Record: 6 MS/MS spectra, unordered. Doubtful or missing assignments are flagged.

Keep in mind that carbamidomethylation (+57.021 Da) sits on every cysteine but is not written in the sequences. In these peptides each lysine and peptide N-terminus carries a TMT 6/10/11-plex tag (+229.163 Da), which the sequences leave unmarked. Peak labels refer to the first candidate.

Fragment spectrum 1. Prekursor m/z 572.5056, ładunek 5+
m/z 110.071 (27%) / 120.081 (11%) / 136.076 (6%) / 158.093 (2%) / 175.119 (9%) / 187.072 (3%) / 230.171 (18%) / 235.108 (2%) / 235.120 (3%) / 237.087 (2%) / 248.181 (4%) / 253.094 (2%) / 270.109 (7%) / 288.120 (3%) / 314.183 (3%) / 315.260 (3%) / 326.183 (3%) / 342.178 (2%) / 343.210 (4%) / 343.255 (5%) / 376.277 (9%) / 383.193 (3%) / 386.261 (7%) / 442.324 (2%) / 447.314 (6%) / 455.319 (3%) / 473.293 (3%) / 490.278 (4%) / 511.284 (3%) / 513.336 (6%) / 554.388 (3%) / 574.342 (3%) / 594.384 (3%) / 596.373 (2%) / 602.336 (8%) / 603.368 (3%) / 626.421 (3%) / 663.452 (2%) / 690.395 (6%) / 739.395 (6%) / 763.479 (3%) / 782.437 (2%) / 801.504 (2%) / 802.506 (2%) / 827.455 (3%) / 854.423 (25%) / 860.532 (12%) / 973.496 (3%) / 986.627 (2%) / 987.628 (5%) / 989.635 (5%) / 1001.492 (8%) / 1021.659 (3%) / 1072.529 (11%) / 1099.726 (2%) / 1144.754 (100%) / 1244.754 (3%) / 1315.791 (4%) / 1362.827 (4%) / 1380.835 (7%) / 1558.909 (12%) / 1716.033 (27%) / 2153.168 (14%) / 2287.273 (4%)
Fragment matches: 110.071: imm. H, 120.081: imm. F, 136.076: imm. Y, 158.093: y1-NH3+, 175.119: y1+, 230.171: cleaved tag, 326.183: y3-NH3+, 343.210: y3+, 386.261: b2+, 473.293: b3+, 490.278: y4+, 554.388: int PKV, 574.342: a4+, 602.336: b4+, 603.368: y5+, 690.395: y6+, 739.395: b5+, 827.455: y7+, 854.423: b6+, 973.496: a7+, 1001.492: b7+, 1072.529: b8+, 1362.827: y10-H2O+, 1380.835: y10+
Hits:
1) GVSEHDFAYQDPKVHSIFPAR - 99%

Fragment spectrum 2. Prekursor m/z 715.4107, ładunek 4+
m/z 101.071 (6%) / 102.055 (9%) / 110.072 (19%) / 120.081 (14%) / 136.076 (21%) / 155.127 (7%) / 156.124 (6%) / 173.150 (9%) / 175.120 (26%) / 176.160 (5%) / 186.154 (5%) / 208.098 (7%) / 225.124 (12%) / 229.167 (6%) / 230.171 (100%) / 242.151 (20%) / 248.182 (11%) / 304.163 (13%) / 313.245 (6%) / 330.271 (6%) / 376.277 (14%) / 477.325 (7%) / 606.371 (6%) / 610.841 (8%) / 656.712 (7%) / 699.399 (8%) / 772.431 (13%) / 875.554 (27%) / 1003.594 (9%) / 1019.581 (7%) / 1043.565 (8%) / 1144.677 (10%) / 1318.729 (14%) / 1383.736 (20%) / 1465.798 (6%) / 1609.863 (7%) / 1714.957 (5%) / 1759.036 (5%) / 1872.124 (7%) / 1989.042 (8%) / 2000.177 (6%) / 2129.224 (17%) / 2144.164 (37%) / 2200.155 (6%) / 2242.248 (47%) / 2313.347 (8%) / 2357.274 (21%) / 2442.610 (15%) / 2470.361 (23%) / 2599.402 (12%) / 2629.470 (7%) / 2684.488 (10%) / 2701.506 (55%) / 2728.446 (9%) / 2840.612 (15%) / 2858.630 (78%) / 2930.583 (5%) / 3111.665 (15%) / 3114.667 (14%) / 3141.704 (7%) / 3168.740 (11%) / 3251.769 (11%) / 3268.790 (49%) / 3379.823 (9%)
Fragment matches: 101.071: imm. Q, 102.055: imm. E, 175.120: y1+, 230.171: cleaved tag, 304.163: y2+, 1144.677: b6+, 1714.957: y12+, 1759.036: b9+, 1872.124: b10+, 2000.177: b11+, 2129.224: b12+, 2313.347: b14+, 2858.630: precursor+
Hits:
1) SLNKQDEKQLQELALEER - 80%

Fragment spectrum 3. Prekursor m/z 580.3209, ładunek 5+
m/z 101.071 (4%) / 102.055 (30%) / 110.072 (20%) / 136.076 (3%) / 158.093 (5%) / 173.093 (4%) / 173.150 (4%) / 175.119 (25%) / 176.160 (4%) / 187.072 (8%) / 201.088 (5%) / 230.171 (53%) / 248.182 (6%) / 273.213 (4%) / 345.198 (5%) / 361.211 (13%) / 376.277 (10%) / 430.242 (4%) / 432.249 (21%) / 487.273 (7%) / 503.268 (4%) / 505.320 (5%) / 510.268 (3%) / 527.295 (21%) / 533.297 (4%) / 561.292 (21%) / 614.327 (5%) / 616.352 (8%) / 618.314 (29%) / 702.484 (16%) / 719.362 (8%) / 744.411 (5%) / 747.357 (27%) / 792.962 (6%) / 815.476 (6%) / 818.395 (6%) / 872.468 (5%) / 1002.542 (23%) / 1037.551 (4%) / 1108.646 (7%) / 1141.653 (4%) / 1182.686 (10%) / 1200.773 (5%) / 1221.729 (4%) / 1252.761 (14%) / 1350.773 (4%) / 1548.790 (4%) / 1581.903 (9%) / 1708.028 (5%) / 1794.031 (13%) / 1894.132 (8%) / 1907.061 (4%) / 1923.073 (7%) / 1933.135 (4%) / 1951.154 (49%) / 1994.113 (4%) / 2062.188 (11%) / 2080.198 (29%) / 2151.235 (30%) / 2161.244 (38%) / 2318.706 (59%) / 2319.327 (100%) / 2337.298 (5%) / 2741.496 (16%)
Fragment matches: 102.055: imm. E, 110.072: imm. H, 158.093: y1-NH3+, 173.093: int AE-CO, 175.119: y1+, 187.072: int EG, 201.088: int AE, 230.171: cleaved tag, 361.211: b1+, 430.242: y4+, 432.249: b2+, 510.268: y5-NH3+, 527.295: y5+, 533.297: a3+, 561.292: b3+, 614.327: y6+, 618.314: b4+, 719.362: a5+, 747.357: b5+, 818.395: b6+, 1108.646: y8+, 1221.729: y9+, 1350.773: y10+, 1708.028: y11+, 1894.132: y13+, 1933.135: y14-H2O+, 1951.154: y14+, 2062.188: y15-H2O+, 2080.198: y15+, 2151.235: y16+, 2337.298: y18+
Hits:
1) MAEGEAEGSVKEIKHSPGPTR - 99%

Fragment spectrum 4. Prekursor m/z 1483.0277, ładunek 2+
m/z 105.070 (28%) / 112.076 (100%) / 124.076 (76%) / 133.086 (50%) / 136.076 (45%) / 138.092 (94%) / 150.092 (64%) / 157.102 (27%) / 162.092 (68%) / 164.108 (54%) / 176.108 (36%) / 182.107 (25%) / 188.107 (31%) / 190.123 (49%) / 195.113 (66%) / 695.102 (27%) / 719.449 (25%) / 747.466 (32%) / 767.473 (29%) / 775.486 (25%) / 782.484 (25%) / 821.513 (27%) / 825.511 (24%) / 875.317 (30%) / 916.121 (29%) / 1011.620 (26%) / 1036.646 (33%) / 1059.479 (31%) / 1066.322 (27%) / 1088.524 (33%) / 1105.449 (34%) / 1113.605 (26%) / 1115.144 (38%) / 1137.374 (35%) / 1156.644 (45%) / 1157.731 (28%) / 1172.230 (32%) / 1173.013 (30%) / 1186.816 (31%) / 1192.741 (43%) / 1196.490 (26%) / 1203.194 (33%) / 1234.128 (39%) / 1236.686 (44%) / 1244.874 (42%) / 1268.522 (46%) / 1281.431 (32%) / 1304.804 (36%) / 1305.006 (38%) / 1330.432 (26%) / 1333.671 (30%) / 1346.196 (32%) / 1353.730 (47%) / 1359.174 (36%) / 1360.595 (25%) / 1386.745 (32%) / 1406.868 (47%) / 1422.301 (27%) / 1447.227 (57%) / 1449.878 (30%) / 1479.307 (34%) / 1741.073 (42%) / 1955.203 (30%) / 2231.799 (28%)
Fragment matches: none made
Hits: none found

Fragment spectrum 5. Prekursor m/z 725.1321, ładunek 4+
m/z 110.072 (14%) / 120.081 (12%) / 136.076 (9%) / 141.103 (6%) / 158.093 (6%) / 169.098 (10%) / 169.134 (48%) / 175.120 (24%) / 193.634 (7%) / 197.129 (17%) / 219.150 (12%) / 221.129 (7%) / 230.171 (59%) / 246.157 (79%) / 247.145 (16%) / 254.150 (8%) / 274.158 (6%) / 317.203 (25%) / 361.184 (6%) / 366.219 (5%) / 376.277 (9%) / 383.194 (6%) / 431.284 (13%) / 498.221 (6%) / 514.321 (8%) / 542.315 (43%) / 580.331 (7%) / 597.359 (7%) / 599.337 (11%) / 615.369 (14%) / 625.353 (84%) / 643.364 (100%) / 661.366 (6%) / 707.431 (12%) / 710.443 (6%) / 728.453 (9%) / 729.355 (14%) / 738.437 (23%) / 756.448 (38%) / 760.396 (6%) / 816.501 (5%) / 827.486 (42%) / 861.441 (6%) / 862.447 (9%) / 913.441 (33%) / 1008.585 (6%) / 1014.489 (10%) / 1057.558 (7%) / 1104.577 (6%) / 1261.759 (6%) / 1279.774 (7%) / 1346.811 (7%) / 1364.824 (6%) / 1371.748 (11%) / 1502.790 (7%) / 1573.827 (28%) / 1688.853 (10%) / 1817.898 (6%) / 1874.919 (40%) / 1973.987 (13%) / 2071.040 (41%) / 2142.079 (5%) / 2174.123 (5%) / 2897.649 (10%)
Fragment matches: 141.103: int AP-CO, 158.093: y1-NH3+, 169.098: int AP, 169.134: int PV-CO, 175.120: y1+, 197.129: int PV, 230.171: cleaved tag, 246.157: y2+, 254.150: int PVG, 317.203: b1+, 361.184: y3+, 383.194: int PVGE, 498.221: int PVGED, 514.321: a3+, 542.315: b3+, 615.369: a4+, 625.353: b4-H2O+, 643.364: b4+, 728.453: a5+, 729.355: y7+, 738.437: b5-H2O+, 756.448: b5+, 827.486: b6+, 913.441: y9+, 1014.489: y10+, 1371.748: y11+, 1502.790: y12+, 1573.827: y13+, 1688.853: y14+, 1817.898: y15+, 1874.919: y16+, 1973.987: y17+, 2071.040: y18+, 2142.079: y19+
Hits:
1) SPQTLAPVGEDAMKTPSPAAEDAR - 99%

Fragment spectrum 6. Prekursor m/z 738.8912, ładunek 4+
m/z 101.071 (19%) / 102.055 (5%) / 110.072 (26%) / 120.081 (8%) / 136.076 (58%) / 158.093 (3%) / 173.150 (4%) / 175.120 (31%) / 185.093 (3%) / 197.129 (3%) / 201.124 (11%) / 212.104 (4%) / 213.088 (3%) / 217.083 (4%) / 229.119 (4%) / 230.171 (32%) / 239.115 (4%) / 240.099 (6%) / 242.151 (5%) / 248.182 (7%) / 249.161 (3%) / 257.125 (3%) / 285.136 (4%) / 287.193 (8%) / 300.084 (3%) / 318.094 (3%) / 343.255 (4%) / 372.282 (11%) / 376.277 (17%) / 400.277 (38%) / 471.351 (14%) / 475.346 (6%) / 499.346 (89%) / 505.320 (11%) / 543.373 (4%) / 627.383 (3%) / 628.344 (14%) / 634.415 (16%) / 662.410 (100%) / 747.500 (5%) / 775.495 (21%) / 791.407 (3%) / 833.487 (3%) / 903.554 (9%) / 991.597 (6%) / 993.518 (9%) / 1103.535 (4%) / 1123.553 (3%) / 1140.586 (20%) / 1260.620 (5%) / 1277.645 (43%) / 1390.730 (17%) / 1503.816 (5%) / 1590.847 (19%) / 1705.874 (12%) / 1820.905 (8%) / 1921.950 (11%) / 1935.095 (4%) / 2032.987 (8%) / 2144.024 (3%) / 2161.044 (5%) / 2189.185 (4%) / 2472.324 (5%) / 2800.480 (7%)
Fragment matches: 101.071: imm. Q, 110.072: imm. H, 120.081: imm. F, 136.076: imm. Y, 158.093: y1-NH3+, 175.120: y1+, 201.124: int SL, 217.083: int TD, 230.171: cleaved tag, 242.151: int IQ, 257.125: int QQ, 285.136: int HF, 287.193: b1+, 300.084: int DDS-H2O, 318.094: int DDS, 372.282: a2+, 400.277: b2+, 471.351: a3+, 499.346: b3+, 634.415: a4+, 662.410: b4+, 747.500: a5+, 775.495: b5+, 833.487: y4+, 903.554: b6+, 993.518: y5+, 1123.553: y6-NH3+, 1140.586: y6+, 1260.620: y7-NH3+, 1277.645: y7+, 1390.730: y8+, 1503.816: y9+, 1590.847: y10+, 1705.874: y11+, 1820.905: y12+, 1921.950: y13+, 2032.987: y14-NH3+, 2161.044: y15-NH3+
Hits:
1) GLVYIQQTDDSLIHFCWKDR - 99%

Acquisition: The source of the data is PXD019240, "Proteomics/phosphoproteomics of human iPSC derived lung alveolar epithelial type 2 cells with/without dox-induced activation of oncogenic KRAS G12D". The origin of the sample is Homo sapiens. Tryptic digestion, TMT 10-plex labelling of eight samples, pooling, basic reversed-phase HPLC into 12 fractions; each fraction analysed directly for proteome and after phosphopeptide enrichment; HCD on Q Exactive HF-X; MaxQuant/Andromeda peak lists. Proteins were proteolysed with trypsin. Acquisition instrument: Q Exactive HF-X. Multiply charged fragments may be listed at their singly charged m/z, since the data were charge-deconvoluted.